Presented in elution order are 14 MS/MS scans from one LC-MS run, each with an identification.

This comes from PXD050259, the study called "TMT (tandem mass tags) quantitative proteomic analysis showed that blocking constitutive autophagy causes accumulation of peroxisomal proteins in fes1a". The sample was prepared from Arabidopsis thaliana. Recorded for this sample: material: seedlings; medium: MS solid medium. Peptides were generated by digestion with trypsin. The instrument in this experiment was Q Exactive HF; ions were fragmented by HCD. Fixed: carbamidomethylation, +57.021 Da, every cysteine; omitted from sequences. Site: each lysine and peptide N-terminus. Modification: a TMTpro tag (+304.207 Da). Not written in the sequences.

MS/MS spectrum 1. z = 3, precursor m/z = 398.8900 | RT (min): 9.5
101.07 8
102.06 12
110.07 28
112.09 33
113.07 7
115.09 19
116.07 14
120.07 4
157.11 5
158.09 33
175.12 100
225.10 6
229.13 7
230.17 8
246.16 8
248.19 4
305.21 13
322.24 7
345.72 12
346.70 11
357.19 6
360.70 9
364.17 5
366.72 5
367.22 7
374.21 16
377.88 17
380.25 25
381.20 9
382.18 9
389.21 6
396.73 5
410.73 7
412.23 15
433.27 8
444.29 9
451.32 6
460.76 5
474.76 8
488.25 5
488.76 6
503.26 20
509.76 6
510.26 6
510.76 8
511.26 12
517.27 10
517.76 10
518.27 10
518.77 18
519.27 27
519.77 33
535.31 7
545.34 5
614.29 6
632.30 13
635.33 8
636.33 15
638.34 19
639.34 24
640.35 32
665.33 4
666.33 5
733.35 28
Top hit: RTEEQAR isolated at M+1 (99%)
Chemical formula: C42[13C]7H85N15[15N]2O17 | Explained intensity: 38% | Bond coverage: 6 of 6 | Residues the ladder does not order: none
Fragment ions:
- 101.07: imm Q
- 102.06: imm E
- 112.09: imm R-NH3
- 157.11: y1-H2O
- 158.09: y1-NH3
- 175.12: y1
- 229.13: y2-NH3
- 246.16: y2
- 305.21: cleaved tag
- 357.19: y3-NH3
- 374.21: y3
- 410.73: b4 2+
- 474.76: b5 2+
- 503.26: y4
- 545.34: b2-NH3
- 614.29: y5-H2O
- 632.30: y5
- 733.35: y6

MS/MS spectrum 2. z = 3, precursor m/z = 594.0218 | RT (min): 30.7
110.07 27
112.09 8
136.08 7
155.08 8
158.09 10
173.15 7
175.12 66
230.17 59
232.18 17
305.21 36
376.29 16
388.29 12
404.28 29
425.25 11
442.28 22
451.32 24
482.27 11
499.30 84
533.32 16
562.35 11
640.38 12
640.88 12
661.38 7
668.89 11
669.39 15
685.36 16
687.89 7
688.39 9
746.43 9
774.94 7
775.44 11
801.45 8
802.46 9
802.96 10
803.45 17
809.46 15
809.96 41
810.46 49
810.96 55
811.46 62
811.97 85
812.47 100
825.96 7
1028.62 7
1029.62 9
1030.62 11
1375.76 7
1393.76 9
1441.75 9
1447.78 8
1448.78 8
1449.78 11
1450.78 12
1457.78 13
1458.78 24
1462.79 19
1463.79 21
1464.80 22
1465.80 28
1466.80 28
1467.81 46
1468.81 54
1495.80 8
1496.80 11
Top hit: VEQKGEGPGLR isolated at M+2 (99%)
Chemical formula: C65[13C]14H134N18[15N]4O23 | Explained intensity: 28% | Bond coverage: 7 of 10 | Residues the ladder does not order: G5-E6, P8-L10
Fragment ions:
- 112.09: imm R-NH3
- 158.09: y1-NH3
- 175.12: y1
- 305.21: cleaved tag
- 376.29: a1
- 404.28: b1
- 425.25: y4-NH3
- 442.28: y4
- 482.27: y5-NH3
- 499.30: y5
- 533.32: b2
- 640.38: b6 2+
- 640.88: b6 2+ M+1
- 661.38: b3
- 668.89: b7 2+
- 669.39: b7 2+ M+1
- 685.36: y7
- 687.89: y10 2+
- 688.39: y10 2+ M+1

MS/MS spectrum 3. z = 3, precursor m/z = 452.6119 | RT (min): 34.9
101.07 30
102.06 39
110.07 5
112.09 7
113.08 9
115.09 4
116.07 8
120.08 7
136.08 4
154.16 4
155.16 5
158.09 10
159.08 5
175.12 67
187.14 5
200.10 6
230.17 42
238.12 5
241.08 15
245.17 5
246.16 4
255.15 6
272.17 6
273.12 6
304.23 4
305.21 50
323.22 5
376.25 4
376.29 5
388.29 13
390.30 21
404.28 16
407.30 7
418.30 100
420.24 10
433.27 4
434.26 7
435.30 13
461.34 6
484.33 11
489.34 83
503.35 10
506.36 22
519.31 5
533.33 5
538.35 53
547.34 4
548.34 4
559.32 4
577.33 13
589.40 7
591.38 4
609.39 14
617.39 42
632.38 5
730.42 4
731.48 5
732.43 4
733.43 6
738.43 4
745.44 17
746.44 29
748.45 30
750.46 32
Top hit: LAQEASK isolated at M+1 (98%)
Chemical formula: C47[13C]14H105N11[15N]4O18 | Explained intensity: 49% | Bond coverage: 5 of 6 | Residues the ladder does not order: S6-K7
Fragment ions:
- 101.07: imm Q
- 102.06: imm E
- 305.21: cleaved tag
- 390.30: a1
- 418.30: b1
- 461.34: a2
- 489.34: b2
- 538.35: y2
- 589.40: a3
- 591.38: y3-H2O
- 609.39: y3
- 617.39: b3
- 738.43: y4
- 746.44: b4

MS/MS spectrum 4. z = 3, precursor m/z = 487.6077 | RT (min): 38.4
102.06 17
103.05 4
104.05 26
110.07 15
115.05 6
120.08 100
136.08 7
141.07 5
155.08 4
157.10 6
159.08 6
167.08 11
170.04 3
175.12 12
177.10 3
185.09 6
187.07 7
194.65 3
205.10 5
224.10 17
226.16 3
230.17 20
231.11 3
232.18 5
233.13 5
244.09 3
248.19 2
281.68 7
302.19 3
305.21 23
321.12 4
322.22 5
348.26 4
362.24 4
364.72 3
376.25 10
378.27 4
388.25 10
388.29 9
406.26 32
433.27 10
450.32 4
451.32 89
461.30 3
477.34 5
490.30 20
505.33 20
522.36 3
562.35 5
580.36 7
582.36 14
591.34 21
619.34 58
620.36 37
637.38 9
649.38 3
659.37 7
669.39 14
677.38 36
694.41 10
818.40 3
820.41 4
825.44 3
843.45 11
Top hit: AGGEFGGEK isolated at M+1 (99%)
Chemical formula: C52[13C]14H104N12[15N]4O20 | Explained intensity: 61% | Bond coverage: 8 of 8 | Residues the ladder does not order: none
Fragment ions:
- 102.06: imm E
- 115.05: int. GG
- 120.08: imm F
- 159.08: int. GE-CO
- 177.10: int. FG-CO
- 187.07: int. GE
- 205.10: int. FG
- 226.16: y1 2+
- 244.09: int. GGE
- 281.68: y2-H2O 2+
- 305.21: cleaved tag
- 348.26: a1
- 376.25: b1
- 433.27: b2
- 451.32: y1
- 490.30: b3
- 562.35: y2-H2O
- 580.36: y2
- 591.34: a4
- 619.34: b4
- 620.36: y3-NH3
- 637.38: y3
- 677.38: y4-NH3
- 694.41: y4

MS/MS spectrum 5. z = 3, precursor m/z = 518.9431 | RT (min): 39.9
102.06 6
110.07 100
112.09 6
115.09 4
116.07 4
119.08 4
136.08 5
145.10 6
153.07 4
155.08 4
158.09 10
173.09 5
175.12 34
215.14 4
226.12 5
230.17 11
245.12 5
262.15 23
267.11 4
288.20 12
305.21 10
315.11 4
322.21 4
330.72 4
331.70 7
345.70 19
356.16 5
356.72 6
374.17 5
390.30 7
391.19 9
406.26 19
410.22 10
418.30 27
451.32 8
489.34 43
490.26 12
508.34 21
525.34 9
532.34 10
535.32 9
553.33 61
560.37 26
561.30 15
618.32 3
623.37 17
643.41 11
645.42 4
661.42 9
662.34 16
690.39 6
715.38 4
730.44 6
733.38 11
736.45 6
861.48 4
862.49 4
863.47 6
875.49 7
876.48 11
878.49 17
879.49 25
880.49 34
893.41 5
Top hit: LAATCATAVESR isolated at M+1 (90%)
Chemical formula: C58[13C]7H113N17[15N]2O22S | Explained intensity: 36% | Bond coverage: 11 of 11 | Residues the ladder does not order: none
Fragment ions:
- 102.06: imm E
- 112.09: imm R-NH3
- 158.09: y1-NH3
- 175.12: y1
- 245.12: y2-NH3
- 262.15: y2
- 305.21: cleaved tag
- 374.17: y3-NH3
- 390.30: a1
- 391.19: y3
- 418.30: b1
- 489.34: b2
- 490.26: y4
- 560.37: b3
- 561.30: y5
- 643.41: b4-H2O
- 661.42: b4
- 662.34: y6
- 715.38: y7-H2O
- 733.38: y7
- 893.41: y8

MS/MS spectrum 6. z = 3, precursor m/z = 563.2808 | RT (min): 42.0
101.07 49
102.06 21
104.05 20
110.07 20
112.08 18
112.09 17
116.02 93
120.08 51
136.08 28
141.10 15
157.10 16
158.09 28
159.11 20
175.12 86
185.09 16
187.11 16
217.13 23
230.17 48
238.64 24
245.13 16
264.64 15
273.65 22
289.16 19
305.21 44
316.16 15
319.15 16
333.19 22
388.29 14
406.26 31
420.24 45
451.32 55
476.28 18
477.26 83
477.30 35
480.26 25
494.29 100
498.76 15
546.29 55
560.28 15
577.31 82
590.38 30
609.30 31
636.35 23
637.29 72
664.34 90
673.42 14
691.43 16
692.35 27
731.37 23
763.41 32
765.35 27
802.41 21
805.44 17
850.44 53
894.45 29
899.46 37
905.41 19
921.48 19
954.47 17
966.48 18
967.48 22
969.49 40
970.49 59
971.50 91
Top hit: DGCQASVSPFTGR isolated at M+2 (99%)
Chemical formula: C64[13C]7H113N19[15N]2O24S | Explained intensity: 42% | Bond coverage: 11 of 12 | Residues the ladder does not order: T11-G12
Fragment ions:
- 101.07: imm Q
- 112.09: imm R-NH3
- 120.08: imm F
- 158.09: y1-NH3
- 175.12: y1
- 289.16: y5 2+
- 305.21: cleaved tag
- 316.16: y3-NH3
- 333.19: y3
- 420.24: b1
- 477.26: b2
- 480.26: y4
- 560.28: y5-NH3
- 577.31: y5
- 609.30: a3
- 637.29: b3
- 664.34: y6
- 763.41: y7
- 765.35: b4
- 850.44: y8
- 905.41: b6-H2O
- 921.48: y9

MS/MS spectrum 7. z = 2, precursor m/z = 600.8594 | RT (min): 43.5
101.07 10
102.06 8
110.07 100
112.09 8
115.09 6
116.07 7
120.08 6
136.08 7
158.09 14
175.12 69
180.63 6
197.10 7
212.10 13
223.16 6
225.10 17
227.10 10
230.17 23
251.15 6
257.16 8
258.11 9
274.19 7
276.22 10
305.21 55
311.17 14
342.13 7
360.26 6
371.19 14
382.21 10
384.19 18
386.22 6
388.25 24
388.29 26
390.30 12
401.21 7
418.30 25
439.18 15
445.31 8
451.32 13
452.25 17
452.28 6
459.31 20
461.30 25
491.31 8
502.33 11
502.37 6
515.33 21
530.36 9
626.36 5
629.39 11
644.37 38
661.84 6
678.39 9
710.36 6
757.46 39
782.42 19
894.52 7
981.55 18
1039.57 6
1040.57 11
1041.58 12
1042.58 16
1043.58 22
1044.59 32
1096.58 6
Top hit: LPNVAPER isolated at M+1 (90%)
Chemical formula: C47[13C]7H91N13[15N]2O15 | Explained intensity: 25% | Bond coverage: 4 of 7 | Residues the ladder does not order: P2-N3, V4-A5, P6-E7
Fragment ions:
- 102.06: imm E
- 112.09: imm R-NH3
- 158.09: y1-NH3
- 175.12: y1
- 305.21: cleaved tag
- 384.19: y3-NH3
- 390.30: a1
- 401.21: y3
- 418.30: b1
- 629.39: b3
- 782.42: y7

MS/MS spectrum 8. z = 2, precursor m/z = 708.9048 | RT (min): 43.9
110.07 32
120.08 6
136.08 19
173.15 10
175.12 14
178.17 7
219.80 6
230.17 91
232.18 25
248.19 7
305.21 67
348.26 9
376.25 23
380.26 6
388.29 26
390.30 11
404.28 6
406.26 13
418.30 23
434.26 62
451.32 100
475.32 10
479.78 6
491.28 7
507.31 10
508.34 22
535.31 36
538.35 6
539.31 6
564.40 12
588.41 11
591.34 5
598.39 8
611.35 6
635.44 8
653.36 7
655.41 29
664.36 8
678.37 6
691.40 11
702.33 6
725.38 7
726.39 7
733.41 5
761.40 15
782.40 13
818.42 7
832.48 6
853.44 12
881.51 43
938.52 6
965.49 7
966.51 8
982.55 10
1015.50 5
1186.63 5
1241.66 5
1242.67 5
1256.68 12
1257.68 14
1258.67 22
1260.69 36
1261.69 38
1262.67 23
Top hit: ETPEGFK isolated at M+1 (95%)
Chemical formula: C52[13C]14H104N10[15N]4O19 | Explained intensity: 38% | Bond coverage: 5 of 6 | Residues the ladder does not order: P3-E4
Fragment ions:
- 120.08: imm F
- 305.21: cleaved tag
- 406.26: a1
- 434.26: b1
- 451.32: y1
- 507.31: a2
- 535.31: b2
- 598.39: y2
- 655.41: y3
- 733.41: a4
- 761.40: b4
- 818.42: b5
- 881.51: y5
- 965.49: b6
- 982.55: y6

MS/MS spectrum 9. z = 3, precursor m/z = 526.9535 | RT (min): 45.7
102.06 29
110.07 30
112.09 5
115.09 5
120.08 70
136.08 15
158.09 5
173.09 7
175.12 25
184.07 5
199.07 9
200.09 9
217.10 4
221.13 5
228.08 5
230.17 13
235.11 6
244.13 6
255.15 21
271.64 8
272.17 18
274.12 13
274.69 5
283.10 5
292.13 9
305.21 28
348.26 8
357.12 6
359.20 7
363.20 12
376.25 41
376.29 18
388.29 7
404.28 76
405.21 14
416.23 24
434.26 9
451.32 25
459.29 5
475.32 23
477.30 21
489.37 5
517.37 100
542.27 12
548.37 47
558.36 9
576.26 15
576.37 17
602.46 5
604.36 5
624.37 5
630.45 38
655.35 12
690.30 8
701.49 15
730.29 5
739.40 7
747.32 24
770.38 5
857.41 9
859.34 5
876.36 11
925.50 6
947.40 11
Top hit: VLIAEGNCGSPR isolated at M+2 (99%)
Chemical formula: C60[13C]7H114N18[15N]2O21S | Explained intensity: 48% | Bond coverage: 11 of 11 | Residues the ladder does not order: none
Fragment ions:
- 102.06: imm E
- 112.09: imm R-NH3
- 158.09: y1-NH3
- 175.12: y1
- 255.15: y2-NH3
- 272.17: y2
- 305.21: cleaved tag
- 359.20: y3
- 376.29: a1
- 404.28: b1
- 416.23: y4
- 489.37: a2
- 517.37: b2
- 576.26: y5
- 602.46: a3
- 630.45: b3
- 690.30: y6
- 701.49: b4
- 730.29: y7-NH3
- 747.32: y7
- 859.34: y8-NH3
- 876.36: y8
- 947.40: y9

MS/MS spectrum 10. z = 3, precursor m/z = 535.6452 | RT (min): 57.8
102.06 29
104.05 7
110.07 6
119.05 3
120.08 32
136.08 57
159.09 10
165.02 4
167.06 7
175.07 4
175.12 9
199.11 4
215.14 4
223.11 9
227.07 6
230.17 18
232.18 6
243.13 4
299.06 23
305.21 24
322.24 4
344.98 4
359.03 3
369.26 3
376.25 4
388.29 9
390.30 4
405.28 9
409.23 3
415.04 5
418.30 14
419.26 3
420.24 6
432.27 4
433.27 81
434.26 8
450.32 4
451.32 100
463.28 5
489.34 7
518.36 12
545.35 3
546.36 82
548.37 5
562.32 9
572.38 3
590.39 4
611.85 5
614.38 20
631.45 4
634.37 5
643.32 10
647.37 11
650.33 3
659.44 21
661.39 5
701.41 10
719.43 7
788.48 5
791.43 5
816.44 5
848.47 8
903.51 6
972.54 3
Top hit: QLLEDSYK isolated at M+1 (99%)
Chemical formula: C60[13C]14H120N12[15N]4O22 | Explained intensity: 60% | Bond coverage: 7 of 7 | Residues the ladder does not order: none
Fragment ions:
- 102.06: imm E
- 136.08: imm Y
- 215.14: int. LE-CO
- 243.13: int. LE
- 305.21: cleaved tag
- 405.28: a1
- 433.27: b1
- 451.32: y1
- 518.36: a2
- 546.36: b2
- 614.38: y2
- 631.45: a3
- 659.44: b3
- 701.41: y3
- 788.48: b4
- 816.44: y4
- 903.51: b5
- 972.54: b6-H2O

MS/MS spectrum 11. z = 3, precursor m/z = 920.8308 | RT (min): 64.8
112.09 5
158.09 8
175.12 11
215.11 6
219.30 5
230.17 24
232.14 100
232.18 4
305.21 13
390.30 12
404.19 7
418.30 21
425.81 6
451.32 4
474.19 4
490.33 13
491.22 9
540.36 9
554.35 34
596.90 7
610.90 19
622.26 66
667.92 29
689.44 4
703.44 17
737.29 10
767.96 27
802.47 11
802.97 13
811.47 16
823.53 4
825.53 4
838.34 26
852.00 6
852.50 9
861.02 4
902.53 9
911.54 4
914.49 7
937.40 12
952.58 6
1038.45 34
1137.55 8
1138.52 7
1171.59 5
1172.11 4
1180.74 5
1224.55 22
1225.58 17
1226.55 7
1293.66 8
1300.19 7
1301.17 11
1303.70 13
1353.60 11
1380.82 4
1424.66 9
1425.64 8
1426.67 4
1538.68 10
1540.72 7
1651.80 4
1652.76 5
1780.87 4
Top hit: IKEQLNAESVTVTDMSGDGR isolated at M+2 (99%)
Chemical formula: C103[13C]14H198N28[15N]4O41S | Explained intensity: 73% | Bond coverage: 18 of 19 | Residues the ladder does not order: G17-D18
Fragment ions:
- 112.09: imm R-NH3
- 158.09: y1-NH3
- 175.12: y1
- 215.11: y2-NH3
- 232.14: y2
- 305.21: cleaved tag
- 390.30: a1
- 404.19: y4
- 418.30: b1
- 425.81: b2 2+
- 474.19: y5-NH3
- 490.33: b3 2+
- 491.22: y5
- 554.35: b4 2+
- 610.90: b5 2+
- 622.26: y6
- 667.92: b6 2+
- 703.44: b7 2+
- 737.29: y7
- 767.96: b8 2+
- 802.47: b9-H2O 2+
- 802.97: b9-H2O 2+ M+1
- 811.47: b9 2+
- 838.34: y8
- 852.00: b10-H2O 2+
- 852.50: b10-NH3 2+
- 902.53: b11-H2O 2+
- 914.49: parent-NH3 3+
- 937.40: y9
- 1038.45: y10
- 1224.55: y12
- 1353.60: y13
- 1538.68: y15

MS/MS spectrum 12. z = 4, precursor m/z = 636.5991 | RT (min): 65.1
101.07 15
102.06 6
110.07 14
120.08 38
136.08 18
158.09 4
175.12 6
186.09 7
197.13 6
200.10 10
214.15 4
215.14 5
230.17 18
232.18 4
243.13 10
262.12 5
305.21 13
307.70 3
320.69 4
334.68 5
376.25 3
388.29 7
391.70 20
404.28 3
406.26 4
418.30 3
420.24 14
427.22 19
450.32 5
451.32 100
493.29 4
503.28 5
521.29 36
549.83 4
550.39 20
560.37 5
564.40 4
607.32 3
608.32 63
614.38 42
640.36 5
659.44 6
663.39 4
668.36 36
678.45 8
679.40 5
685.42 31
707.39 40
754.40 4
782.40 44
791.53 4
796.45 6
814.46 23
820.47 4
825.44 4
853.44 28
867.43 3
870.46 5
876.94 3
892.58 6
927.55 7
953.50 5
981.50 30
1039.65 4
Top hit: TSDVIGSDEGTHFTLQVK isolated at M+1 (99%)
Chemical formula: C99[13C]14H182N24[15N]4O37 | Explained intensity: 43% | Bond coverage: 11 of 17 | Residues the ladder does not order: G6-H12
Fragment ions:
- 101.07: imm Q
- 102.06: imm E
- 110.07: imm H
- 120.08: imm F
- 305.21: cleaved tag
- 406.26: b1
- 451.32: y1
- 493.29: b2
- 550.39: y2
- 608.32: b3
- 678.45: y3
- 679.40: a4
- 707.39: b4
- 791.53: y4
- 820.47: b5
- 853.44: y13-NH3 2+
- 892.58: y5
- 1039.65: y6

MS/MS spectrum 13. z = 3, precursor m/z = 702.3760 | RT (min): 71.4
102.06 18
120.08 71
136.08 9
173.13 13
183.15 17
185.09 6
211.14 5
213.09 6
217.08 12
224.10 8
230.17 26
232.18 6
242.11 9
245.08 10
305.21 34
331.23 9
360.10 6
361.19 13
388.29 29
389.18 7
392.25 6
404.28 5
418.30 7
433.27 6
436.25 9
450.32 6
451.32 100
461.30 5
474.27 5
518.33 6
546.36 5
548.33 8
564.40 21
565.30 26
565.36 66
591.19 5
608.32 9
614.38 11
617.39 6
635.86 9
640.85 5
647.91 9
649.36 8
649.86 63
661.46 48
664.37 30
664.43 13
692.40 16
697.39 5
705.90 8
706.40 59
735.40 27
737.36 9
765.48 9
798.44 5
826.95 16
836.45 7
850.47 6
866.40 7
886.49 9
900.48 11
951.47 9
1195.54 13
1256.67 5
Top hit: MEVATDEDFTPIK isolated at M+1 (99%)
Chemical formula: C81[13C]14H152N16[15N]4O30S | Explained intensity: 42% | Bond coverage: 10 of 12 | Residues the ladder does not order: E7-D8, F9-T10
Fragment ions:
- 102.06: imm E
- 120.08: imm F
- 305.21: cleaved tag
- 331.23: y3 2+
- 360.10: int. DED
- 436.25: b1
- 451.32: y1
- 564.40: y2
- 565.30: b2
- 661.46: y3
- 664.37: b3
- 735.40: b4
- 836.45: b5
- 951.47: b6
- 1195.54: b8

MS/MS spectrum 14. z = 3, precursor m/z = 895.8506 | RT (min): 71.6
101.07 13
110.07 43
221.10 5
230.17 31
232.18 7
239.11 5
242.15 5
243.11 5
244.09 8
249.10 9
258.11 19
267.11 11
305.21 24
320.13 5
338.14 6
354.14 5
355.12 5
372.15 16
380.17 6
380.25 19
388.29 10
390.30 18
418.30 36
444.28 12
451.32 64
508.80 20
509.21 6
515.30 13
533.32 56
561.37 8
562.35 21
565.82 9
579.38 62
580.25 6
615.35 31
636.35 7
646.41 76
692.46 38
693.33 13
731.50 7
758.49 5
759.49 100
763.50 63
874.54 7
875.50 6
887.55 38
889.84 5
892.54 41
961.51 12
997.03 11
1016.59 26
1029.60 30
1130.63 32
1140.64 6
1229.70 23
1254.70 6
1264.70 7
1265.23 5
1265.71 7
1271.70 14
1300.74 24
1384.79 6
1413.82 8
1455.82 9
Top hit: IDLIQENVAINQHEAIQK isolated at M+1 (99%)
Chemical formula: C106[13C]14H200N28[15N]4O36 | Explained intensity: 83% | Bond coverage: 16 of 17 | Residues the ladder does not order: N11-Q12
Fragment ions:
- 101.07: imm Q
- 110.07: imm H
- 239.11: int. HE-CO
- 242.15: int. IQ
- 243.11: int. NQ
- 244.09: int. EN
- 249.10: int. HE-H2O
- 258.11: int. QE
- 267.11: int. HE
- 305.21: cleaved tag
- 320.13: int. HEA-H2O
- 338.14: int. HEA
- 354.14: int. QEN-H2O
- 372.15: int. QEN
- 380.17: int. NQH
- 390.30: a1
- 418.30: b1
- 451.32: y1
- 509.21: int. NQHE
- 515.30: y6 2+
- 533.32: b2
- 561.37: y2-H2O
- 562.35: y2-NH3
- 579.38: y2
- 636.35: y8 2+
- 646.41: b3
- 692.46: y3
- 731.50: a4
- 759.49: b4
- 763.50: y4
- 887.55: b5
- 892.54: y5
- 961.51: b14 2+
- 997.03: b15 2+
- 1016.59: b6
- 1029.60: y6
- 1130.63: b7
- 1140.64: y7-NH3
- 1229.70: b8
- 1271.70: y8
- 1300.74: b9
- 1384.79: y9
- 1413.82: b10
- 1455.82: y10